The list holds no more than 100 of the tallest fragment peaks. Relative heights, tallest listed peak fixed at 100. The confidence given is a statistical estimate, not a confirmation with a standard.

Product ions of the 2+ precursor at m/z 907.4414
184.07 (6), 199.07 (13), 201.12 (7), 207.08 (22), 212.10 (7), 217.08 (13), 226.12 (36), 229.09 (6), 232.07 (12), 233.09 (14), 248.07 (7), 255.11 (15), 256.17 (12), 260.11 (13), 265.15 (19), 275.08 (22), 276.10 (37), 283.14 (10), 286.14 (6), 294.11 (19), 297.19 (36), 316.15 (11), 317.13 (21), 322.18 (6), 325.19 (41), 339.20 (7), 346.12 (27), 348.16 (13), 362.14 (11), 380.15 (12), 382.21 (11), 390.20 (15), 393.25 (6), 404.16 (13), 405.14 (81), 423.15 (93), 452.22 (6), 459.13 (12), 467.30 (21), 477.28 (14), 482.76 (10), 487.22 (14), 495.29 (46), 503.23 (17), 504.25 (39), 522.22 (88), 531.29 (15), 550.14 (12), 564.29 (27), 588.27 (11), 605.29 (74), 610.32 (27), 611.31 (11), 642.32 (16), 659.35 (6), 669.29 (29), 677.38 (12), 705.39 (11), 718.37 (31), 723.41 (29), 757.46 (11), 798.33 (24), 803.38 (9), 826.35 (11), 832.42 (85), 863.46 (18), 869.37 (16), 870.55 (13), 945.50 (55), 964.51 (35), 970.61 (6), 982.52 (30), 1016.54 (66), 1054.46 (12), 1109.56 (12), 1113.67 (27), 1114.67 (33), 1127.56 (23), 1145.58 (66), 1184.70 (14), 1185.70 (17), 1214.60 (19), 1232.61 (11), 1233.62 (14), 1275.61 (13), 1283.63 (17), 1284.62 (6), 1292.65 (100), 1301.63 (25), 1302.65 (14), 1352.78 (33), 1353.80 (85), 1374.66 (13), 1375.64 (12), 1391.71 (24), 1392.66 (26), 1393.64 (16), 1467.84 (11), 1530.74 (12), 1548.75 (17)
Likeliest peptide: (carb)-YSEVFEAINITNNEK
Confidence: firm
Modified residues: carbamylation on the N-terminus
Calculated mass: 1812.8530 Da
Precursor error: +8.4 ppm
Matched intensity: 48%
Fragment assignments:
1292.65  y11
423.15  b3
522.22  b4
832.42  y7
405.14  b3-H2O
605.29  y5
1016.54  y9
1145.58  y10
945.50  y8
504.25  y4
276.10  b2-H2O
718.37  y6
669.29  b5
564.29  y10-H2O(2+)
1391.71  y12
798.33  b6
1127.56  y10-H2O
207.08  b1
294.11  b2
869.37  b7
390.20  y3
487.22  y4-NH3
199.07  internal SE-H2O
217.08  internal SE
348.16  internal FEA
1275.61  y11-NH3
588.27  y5-NH3
316.15  internal SEV
229.09  internal NN

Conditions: In terms of species, the sample is from Homo sapiens. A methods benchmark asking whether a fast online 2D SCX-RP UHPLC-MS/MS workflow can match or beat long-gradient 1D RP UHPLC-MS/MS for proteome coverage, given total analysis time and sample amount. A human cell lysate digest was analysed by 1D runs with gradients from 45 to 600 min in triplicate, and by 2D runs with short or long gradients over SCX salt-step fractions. The sample: run type: fraction series; material: cell lysate tryptic digest; method: 2D SCX-RP UHPLC-MS/MS, long gradients; fraction: SCX flow-through. Proteins were proteolysed with trypsin. Acquired with HCD fragmentation.